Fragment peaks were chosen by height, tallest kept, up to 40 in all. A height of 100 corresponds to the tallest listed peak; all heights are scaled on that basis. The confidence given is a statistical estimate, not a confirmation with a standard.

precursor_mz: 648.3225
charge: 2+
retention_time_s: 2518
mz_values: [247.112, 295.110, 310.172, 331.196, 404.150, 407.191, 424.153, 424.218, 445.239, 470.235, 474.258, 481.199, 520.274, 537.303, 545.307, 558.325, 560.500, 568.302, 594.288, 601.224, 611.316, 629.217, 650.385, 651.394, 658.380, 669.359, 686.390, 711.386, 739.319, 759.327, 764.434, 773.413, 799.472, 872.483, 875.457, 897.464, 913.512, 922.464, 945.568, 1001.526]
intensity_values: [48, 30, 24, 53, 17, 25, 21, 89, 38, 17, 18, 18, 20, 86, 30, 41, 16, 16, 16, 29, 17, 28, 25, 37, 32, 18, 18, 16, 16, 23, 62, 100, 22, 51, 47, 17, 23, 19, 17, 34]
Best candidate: [Gln->pyro-Glu]-QYEQNIINYK
Match confidence: near certain, 99%
Modifications: cyclisation to pyroglutamate on the N-terminus | Formula: C59H86N14O19 | Matched intensity: 39% | Neutral mass: 1294.630 Da
Explained peaks:
mz,ion
310.17,y2 +YK
424.22,y3 +N
537.30,y4 +I
650.39,y5 +I
764.43,y6 +N
404.15,b3 +[Gln->pyro-Glu]-QYE
759.33,b6 +QNI
407.19,y3-17
520.27,y4-17
875.46,y7-17
629.22,b5-17
247.11,a2

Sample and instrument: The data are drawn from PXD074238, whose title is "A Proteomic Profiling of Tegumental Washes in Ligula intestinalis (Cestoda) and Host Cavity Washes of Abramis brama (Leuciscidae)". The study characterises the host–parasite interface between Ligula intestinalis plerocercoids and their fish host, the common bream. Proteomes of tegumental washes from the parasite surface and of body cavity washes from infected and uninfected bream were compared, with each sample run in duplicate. Sample details: extract: PBS wash with protease inhibitors. Cleaved with trypsin. MS/MS acquired on timsTOF Pro.